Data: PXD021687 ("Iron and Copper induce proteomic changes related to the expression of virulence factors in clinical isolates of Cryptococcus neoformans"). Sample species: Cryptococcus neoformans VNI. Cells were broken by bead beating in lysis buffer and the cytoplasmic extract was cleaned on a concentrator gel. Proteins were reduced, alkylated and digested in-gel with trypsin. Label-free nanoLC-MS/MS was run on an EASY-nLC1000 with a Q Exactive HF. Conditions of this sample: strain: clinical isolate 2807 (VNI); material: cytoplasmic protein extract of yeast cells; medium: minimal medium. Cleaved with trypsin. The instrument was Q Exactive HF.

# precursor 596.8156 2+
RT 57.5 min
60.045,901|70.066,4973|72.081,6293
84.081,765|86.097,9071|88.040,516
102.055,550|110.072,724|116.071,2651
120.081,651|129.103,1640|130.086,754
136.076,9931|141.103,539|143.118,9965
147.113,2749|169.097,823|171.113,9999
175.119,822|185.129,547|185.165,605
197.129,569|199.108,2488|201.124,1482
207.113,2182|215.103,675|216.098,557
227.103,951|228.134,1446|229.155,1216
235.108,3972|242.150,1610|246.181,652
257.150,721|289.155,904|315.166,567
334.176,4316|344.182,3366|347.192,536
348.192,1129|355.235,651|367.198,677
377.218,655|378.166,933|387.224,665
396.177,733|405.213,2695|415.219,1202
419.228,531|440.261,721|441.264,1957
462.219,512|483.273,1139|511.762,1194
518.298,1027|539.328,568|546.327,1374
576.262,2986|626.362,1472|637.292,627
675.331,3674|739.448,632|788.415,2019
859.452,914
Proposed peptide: AVYALVNDAEK
Confidence in the match: 99%
Modifications: none
Elemental formula: C53H85N13O18
Calculated monoisotopic mass: 1191.6136 Da
Mass error: +2.6 ppm
Share of listed intensity explained: 65%
Backbone bonds with an ion: 8 of 10
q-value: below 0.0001
Species: Cryptococcus neoformans
Precursor neutral mass: 1191.617 Da
Order not shown by the fragments: A1-V2, A9-E10
Ions assigned: 147.113 y1 | 347.192 y3 | 462.219 y4 | 576.262 y5 | 675.331 y6 | 788.415 y7 | 859.452 y8 | 511.762 y9(2+) | 171.113 b2 | 334.176 b3 | 405.213 b4 | 518.298 b5 | 129.103 y1-H2O | 130.086 y1-NH3 | 143.118 a2 | 377.218 a4 | 185.129 int(AL) | 207.113 int(YA-CO) | 235.108 int(YA) | 348.192 int(YAL) | 72.081 imm. V | 84.081 imm. K-NH3 | 86.097 imm. L/I | 88.040 imm. D | 102.055 imm. E | 136.076 imm. Y